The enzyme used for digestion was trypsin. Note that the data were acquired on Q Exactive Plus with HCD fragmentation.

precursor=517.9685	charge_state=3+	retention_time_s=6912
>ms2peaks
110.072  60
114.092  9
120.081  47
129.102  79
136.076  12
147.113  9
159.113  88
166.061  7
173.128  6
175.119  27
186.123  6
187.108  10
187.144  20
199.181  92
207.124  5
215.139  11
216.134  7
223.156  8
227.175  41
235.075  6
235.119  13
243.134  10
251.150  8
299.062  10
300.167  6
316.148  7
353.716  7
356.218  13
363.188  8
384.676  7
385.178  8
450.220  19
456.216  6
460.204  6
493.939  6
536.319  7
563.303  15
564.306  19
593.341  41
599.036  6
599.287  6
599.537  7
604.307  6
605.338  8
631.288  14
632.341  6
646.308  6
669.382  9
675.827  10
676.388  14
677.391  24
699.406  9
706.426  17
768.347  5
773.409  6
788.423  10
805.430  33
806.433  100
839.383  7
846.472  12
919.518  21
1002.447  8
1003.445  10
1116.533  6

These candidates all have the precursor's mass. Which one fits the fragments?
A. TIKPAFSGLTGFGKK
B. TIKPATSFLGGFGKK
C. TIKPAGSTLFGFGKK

Which one? B, TIKPATSFLGGFGKK. b and y ion matches: 5 for A, 10 for B and 5 for C.

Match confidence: 99%
Peak identities:
147.113	y1+
536.319	y5+
593.341	y6+
706.426	y7+
353.716	y7++
605.338	y12++
669.382	y13++
215.139	b2+
699.406	b7+
846.472	b8+
129.102	y1-H2O+
187.144	a2+
120.081	imm. F
Probable second peptide in the scan: SVSKEDIHSM(ox)VPHLYAHIC(nem)DR, 5+, precursor 516.45. Ions: y1+ 175.119, b2+ 187.108, y4+ 631.288, b6+ 646.308, y5+ 768.347, y6+ 839.383, y7+ 1002.447